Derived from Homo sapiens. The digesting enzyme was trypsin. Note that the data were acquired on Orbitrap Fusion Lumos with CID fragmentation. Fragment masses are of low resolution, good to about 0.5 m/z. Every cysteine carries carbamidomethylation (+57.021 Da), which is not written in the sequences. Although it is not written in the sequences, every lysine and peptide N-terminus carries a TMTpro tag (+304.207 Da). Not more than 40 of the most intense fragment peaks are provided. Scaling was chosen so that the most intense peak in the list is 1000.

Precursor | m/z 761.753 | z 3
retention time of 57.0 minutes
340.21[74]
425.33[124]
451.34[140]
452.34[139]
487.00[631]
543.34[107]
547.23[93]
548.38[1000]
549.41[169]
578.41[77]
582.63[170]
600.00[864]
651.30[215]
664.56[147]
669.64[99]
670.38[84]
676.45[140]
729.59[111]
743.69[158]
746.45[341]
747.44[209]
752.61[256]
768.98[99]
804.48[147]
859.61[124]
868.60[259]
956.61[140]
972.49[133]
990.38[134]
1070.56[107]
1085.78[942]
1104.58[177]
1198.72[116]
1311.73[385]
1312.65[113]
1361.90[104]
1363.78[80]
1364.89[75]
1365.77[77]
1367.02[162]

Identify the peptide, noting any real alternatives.
* EGSPAPLEPEPGAAQPK: near certain

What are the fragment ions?
451.34 y1
487.00 y7++
543.34 b8++
548.38 y2
549.41 y2 13C
578.41 b3
600.00 y9++
664.56 y10++
676.45 y3
746.45 b5
768.98 b13++
804.48 b14++
859.61 b15-H2O++
868.60 b15++
956.61 b7
972.49 y7
1085.78 b8
1198.72 y9
1311.73 b10
1312.65 b10 13C

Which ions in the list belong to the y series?
y1, y2, y3, y7, y9 and y10.

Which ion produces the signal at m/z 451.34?
Ion: y1. m/z: 451.34. Corresponds to the last residue (K), charge 1+.